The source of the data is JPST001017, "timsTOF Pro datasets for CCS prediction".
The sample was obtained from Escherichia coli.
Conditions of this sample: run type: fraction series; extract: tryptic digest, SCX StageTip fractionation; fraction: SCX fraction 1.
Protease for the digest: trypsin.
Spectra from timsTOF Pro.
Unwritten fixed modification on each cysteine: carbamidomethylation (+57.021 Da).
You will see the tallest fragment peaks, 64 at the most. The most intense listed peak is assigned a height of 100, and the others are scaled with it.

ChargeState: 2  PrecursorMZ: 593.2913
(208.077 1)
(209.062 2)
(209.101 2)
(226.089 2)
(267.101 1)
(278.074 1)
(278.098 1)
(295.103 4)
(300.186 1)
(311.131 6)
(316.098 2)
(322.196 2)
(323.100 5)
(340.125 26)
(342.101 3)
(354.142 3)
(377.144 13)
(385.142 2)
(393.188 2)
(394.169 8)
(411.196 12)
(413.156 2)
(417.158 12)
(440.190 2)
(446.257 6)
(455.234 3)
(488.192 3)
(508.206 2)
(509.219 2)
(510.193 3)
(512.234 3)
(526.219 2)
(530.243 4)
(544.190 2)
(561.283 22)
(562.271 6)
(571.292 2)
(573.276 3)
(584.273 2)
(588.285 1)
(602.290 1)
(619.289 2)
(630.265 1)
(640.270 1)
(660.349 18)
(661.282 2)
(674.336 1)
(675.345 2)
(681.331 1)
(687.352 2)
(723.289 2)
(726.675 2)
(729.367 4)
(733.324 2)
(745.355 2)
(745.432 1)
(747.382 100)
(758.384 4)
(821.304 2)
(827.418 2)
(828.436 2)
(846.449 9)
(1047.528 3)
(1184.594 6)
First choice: (pyro)-QNNVSVDDIAK (confidence 99%)
Modified residues: cyclisation to pyroglutamate on the N-terminus | Formula: C49H80N14O20 | Calculated monoisotopic mass: 1184.5673 Da | Mass error: +0.6 ppm | Intensity explained: 60% | Bond coverage: 5 of 10 | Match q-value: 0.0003 | Order taken from the database: Q1-N3, D8-K11
Interpreted peaks: 446.257 [y4], 561.283 [y5], 660.349 [y6], 747.382 [y7], 846.449 [y8], 340.125 [b3], 526.219 [b5], 729.367 [y7-H2O], 828.436 [y8-H2O], 323.100 [b3-NH3], 508.206 [b5-H2O], 723.289 [b7-NH3], 417.158 [int. SVDD]